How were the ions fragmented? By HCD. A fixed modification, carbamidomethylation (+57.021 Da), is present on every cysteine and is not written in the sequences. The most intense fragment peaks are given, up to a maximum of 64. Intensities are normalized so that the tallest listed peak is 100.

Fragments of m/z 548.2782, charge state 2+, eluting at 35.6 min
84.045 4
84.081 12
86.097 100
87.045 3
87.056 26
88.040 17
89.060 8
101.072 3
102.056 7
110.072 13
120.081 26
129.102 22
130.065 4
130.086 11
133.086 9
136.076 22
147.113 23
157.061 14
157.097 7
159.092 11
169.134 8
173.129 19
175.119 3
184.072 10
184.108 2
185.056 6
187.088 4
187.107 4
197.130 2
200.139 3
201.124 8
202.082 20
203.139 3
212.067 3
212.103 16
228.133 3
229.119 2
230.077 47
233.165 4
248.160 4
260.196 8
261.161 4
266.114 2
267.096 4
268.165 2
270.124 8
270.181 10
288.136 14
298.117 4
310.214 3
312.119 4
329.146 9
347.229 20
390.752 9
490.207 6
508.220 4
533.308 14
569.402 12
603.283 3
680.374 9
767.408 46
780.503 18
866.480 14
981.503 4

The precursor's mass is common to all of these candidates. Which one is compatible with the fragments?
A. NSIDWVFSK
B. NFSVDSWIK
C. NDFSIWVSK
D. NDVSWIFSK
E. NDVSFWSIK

E
Series b and y, matched ions: 3 for A, 4 for B, 4 for C, 7 for D and 10 for E.

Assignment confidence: 99%
Assignments:
84.081  imm K-NH3
86.097  imm L/I
87.056  a1
88.040  imm D
120.081  imm F
129.102  y1-H2O
130.086  y1-NH3
147.113  y1
159.092  imm W
173.129  internal-SI-CO
187.107  internal-VS
201.124  internal-SI
202.082  a2
212.067  b2-H2O
230.077  b2
260.196  y2
312.119  b3-NH3
329.146  b3
347.229  y3
508.220  internal-SFWS
533.308  y4
680.374  y5
767.408  y6
866.480  y7
981.503  y8